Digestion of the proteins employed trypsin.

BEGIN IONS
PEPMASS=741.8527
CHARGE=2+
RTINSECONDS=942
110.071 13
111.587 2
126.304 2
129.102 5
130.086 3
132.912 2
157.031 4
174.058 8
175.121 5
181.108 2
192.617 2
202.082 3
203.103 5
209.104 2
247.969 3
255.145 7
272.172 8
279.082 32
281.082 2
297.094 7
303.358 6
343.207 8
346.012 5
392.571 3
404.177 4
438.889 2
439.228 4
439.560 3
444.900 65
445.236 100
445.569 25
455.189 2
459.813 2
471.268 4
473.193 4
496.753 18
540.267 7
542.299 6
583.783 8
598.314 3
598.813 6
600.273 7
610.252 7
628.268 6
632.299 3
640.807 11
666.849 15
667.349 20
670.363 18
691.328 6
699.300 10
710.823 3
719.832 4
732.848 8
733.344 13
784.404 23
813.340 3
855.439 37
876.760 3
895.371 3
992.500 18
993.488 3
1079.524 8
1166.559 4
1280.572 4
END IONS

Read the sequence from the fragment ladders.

For precursor m/z 741.8527 and charge 2+: neutral mass 1481.691 Da.

y ions read from the C-terminal end; the starting point is water plus a proton (19.018):
y1 175.121: +156.103 = R
y2 272.172: +97.051 = P
y3 343.207: +71.035 = A
y4 471.268: +128.061 = Q
y5 542.299: +71.031 = A
y? 670.363: +128.064 = a mass that would fit Q, or A + G
y? 784.404: +114.041 = N
y? 855.439: +71.035 = A
y? 992.500: +137.061 = H
y? 1079.524: +87.024 = S
y? 1166.559: +87.035 = S
Whole peptide (MH+) minus the last y ion: 316.14 = an open gap

Series: b; read from: N-terminus; start: a proton (1.007):
b2 203.103: +202.096 = a mass that would fit A + M, or T + T
b4 404.177: +201.074 = a mass that would fit N + S
b6 628.268: +224.091 = a mass that would fit H + S
b7 699.300: +71.032 = A
b8 813.340: +114.040 = N

From b 203.103, y 1166.559 and the neutral mass: 114.04 = N

From these steps alone: (202.096 Da)NSSHAN(128.064 Da)AQAPR.

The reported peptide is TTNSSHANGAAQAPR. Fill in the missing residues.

202.096 = TT (calculated 202.095)
128.064 = GA (calculated 128.059)
Its calculated mass is 1481.697 Da, and the precursor gives 1481.691.

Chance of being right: 0.99
Identified fragments: y9 (855.439) | y8 (784.404) | y10++ (496.753) | y10 (992.500) | y7 (670.363) | Imm-H (110.071) | p-NH3++ (733.344) | y13++ (640.807) | b7 (699.300) | y11 (1079.524) | p-H2O++ (732.848) | y3 (343.207) | y12++ (583.783) | y2 (272.172) | a6 (600.273) | y2-NH3 (255.145) | b6-H2O (610.252) | y11++ (540.267) | b6 (628.268) | y14++ (691.328) | y5 (542.299) | b2 (203.103) | y1 (175.121) | y12 (1166.559) | y4 (471.268) | b4 (404.177) | b5-H2O (473.193) | NS internal (202.082) | b8 (813.340) | y13-NH3++ (632.299) | HA internal (209.104) | HA-CO internal (181.108)